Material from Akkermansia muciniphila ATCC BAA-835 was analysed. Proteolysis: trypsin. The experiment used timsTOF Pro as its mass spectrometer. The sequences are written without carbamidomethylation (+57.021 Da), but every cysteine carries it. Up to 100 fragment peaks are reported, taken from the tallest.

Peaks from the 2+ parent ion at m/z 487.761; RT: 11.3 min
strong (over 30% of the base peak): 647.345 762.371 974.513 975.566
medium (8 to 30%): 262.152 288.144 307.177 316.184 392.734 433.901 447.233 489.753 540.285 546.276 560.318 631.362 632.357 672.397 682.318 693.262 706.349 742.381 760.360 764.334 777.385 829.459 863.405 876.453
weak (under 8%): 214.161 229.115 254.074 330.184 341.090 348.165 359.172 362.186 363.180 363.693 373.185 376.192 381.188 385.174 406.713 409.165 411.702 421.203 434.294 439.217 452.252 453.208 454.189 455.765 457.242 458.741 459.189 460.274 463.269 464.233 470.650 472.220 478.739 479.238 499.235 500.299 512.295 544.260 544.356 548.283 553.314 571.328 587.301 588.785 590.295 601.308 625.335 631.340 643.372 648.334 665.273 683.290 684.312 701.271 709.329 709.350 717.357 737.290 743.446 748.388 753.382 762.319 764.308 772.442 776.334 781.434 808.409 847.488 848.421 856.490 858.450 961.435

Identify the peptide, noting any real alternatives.
VLDSLANSR
Assignment confidence: highly likely, 90%

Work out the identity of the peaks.
262.152 (y2), 359.172 (y3-NH3), 373.185 (y7-NH3^2+), 376.192 (y3), 447.233 (y4), 560.318 (y5), 647.345 (y6), 762.371 (y7)

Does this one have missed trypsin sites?
It has none.

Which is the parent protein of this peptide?
Peptidase C39-like domain-containing protein (Amuc_0690, B2UPZ2), residues 281 to 289.